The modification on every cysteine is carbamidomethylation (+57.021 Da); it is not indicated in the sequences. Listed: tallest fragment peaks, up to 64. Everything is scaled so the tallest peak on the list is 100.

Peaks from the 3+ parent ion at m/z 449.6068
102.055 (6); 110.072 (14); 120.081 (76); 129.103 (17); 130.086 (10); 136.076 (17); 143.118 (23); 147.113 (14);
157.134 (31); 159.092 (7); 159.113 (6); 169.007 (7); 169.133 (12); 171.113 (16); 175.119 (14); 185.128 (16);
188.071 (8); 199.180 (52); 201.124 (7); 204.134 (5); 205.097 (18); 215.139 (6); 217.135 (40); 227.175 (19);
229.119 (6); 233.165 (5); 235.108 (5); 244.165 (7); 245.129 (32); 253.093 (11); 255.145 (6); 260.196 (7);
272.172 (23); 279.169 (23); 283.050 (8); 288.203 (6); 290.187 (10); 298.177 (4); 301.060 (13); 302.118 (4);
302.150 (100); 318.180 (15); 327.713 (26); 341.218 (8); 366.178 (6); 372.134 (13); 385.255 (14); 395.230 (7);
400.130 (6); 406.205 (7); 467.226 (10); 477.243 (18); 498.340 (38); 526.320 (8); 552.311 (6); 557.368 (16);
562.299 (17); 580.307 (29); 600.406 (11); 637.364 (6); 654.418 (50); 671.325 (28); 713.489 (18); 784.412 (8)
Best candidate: HDLTLIPPSLLK - 99%
Calculated mass: 1345.7969 Da
Error: +1.2 ppm
Bonds covered: 8 of 11
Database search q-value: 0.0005
Protein match: Epoxide hydrolase (PSYICH_LOCUS5560, A0A9P0GB51)
Neutral mass: 1345.799 Da
Annotated peaks: immonium H = 110.072 | y1-H2O = 129.103 | y1-NH3 = 130.086 | y1 = 147.113 | b2 = 253.093 | y2 = 260.196 | y6 2+ = 327.713 | b3 = 366.178 | b4 = 467.226 | a5 = 552.311 | y5 = 557.368 | b5-H2O = 562.299 | b5 = 580.307 | y6 = 654.418

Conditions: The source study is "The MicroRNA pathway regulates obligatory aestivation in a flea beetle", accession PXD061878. Sample from Psylliodes chrysocephalus. Sample details: material: whole body, adult females (pool of 4). The peptides come from proteins digested with trypsin. Recorded with HCD fragmentation (instrument: Q Exactive).